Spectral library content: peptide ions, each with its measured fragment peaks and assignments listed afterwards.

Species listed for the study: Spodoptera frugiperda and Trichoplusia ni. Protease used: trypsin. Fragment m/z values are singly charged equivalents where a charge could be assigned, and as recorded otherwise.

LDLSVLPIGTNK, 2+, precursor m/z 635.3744
120.081 8
129.102 8 y1-H2O
136.076 9
147.113 3 y1
169.134 3
171.112 3 internal IG
175.119 9
178.211 10
183.113 5
183.152 3
185.166 3 internal VL-CO
187.108 3 internal SV
201.123 15 a2
211.144 3 internal LP
212.104 3
213.161 3 internal VL
224.103 4
229.118 27 b2
243.135 4
245.079 3
261.155 4 y2
268.166 4 internal PIG
281.125 10
282.182 8 internal LSV-H2O
298.140 7
300.192 4 internal LSV
309.987 3
316.155 2
325.186 4
328.169 4
342.202 3 b3
356.164 38
362.208 4 y3
393.216 4
397.208 11
411.220 14 b4-H2O
413.186 47
415.219 3 internal DLSV
419.226 18 y4
422.927 3
429.235 3 b4
440.762 2
476.253 2
482.298 3
483.256 3 internal PIGTN
510.293 3 b5-H2O
528.301 3 b5
537.451 3
548.282 3
549.250 3
611.353 4 y6-H2O
613.500 3
629.362 100 y6
667.392 5
724.436 3 y7-H2O
742.446 50 y7
788.412 3
841.518 23 y8
901.444 3
910.534 2 y9-H2O
928.552 44 y9
1024.531 3
1041.637 10 y10
1156.637 9 y11
Reliability: 99%

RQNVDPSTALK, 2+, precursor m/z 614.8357
129.102 3 y1-H2O
130.086 2 y1-NH3
147.113 7 y1
260.197 4 y2
331.234 1 y3
357.068 1
357.173 1
431.714 4
440.717 3 b8-H2O++
476.233 1 b9-H2O++
486.265 1
498.278 1 b4
587.316 11
596.286 1
779.370 3
797.389 1 b7
835.585 1
854.423 1
880.426 4 b8-H2O
898.437 4 b8
941.481 3 a9
969.477 20 b9
1054.559 3 y10-H2O
1055.576 2
1082.562 7 b10
1083.551 2
1100.563 1
1210.652 3
1228.658 100 parent
Reliability: 99%

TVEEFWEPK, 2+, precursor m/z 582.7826
120.081 3 Imm-F
128.107 2
129.103 6 y1-H2O
136.076 2
147.113 4 y1
159.092 9 Imm-W
161.075 4
173.129 100 a2
178.235 3
189.070 2
201.124 25 b2
226.156 4 y2-H2O
229.118 2 internal VE
244.166 37 y2
259.092 5 internal EE
274.118 1
299.104 1
304.097 1
316.130 3 internal WE
330.168 4 b3
334.155 4 internal FW
353.682 1 y5++
355.199 13 y3-H2O
373.208 6 y3
388.147 3
389.242 1
406.162 7 internal EEF
459.211 1 b4
463.197 4 internal EFW
559.286 10 y4
564.244 2
574.234 3
589.319 1
592.246 5
648.335 3
676.356 8
693.288 2
703.271 1
706.357 15 y5
721.279 9
817.392 1 y6-H2O
835.400 18 y6
862.434 4
946.430 10 y7-H2O
964.442 83 y7
977.459 9
1063.511 2 y8
Reliability: 99%

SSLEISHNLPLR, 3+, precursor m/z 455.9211
120.081 7
129.066 10
129.103 3
129.305 1
136.076 3
137.016 1
141.102 2
143.117 2
147.077 29 a2
147.113 3
153.102 2
155.962 1
159.092 2
169.133 4
173.128 17 internal SL-CO
175.072 16 b2
175.119 14 y1
178.213 6
182.130 2
183.113 2 internal SL-H2O
185.165 2
197.129 6
200.139 3
201.123 11 internal SL
211.143 2 internal LP
215.139 20 internal LE-CO
219.149 4
225.098 9 internal SH
225.121 2 internal LE-H2O
232.268 2
239.162 3
243.135 18 internal LE
244.166 2
247.145 2
251.532 2
270.145 10 b3-H2O
288.203 2 y2
322.268 2
330.167 3 internal SLE
368.229 2 y3-NH3
385.256 30 y3
429.924 2
498.340 19 y4
522.289 2
522.783 2
563.262 6
587.836 2 y10-NH3++
612.382 47 y5
644.872 3
657.379 4
663.341 3
676.348 3
682.408 3
694.355 3
749.442 60 y6
759.414 2
836.476 100 y7
949.550 19
949.563 24 y8
1002.666 2
1060.587 35 y9-H2O
1078.598 37 y9
1191.682 26 y10
1278.722 6 y11
Reliability: 99%

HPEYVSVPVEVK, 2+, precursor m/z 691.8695
123.247 1
129.102 8 y1-H2O
130.086 4 y1-NH3
138.655 2
147.113 15 y1
169.133 2 internal VP-CO
175.119 2
197.128 7 internal VP
199.109 2 internal PE-CO
227.103 9 internal PE
235.120 26 b2
245.063 2
246.181 15 y2
252.723 2
253.093 2
326.172 10 internal PVE
346.151 10 b3-H2O
357.213 7 y3-H2O
375.227 3 y3
390.166 9 internal PEY
425.237 2
446.221 2 b8-H2O++
455.231 3 b8++
538.716 2
560.287 2 b10-H2O++
562.303 8
571.347 36 y5
675.363 3
695.318 3 b6-H2O
757.449 14 y7
766.396 3
794.388 16 b7-H2O
795.379 4
812.400 18 b7
856.521 4 y8
888.410 3
936.924 3
990.506 4 b9-H2O
991.495 3
1019.571 15 y9
1119.546 20 b10-H2O
1137.561 4 b10
1148.626 7 y10
1245.681 17 y11
1364.724 48
1382.732 100 parent
Reliability: 99%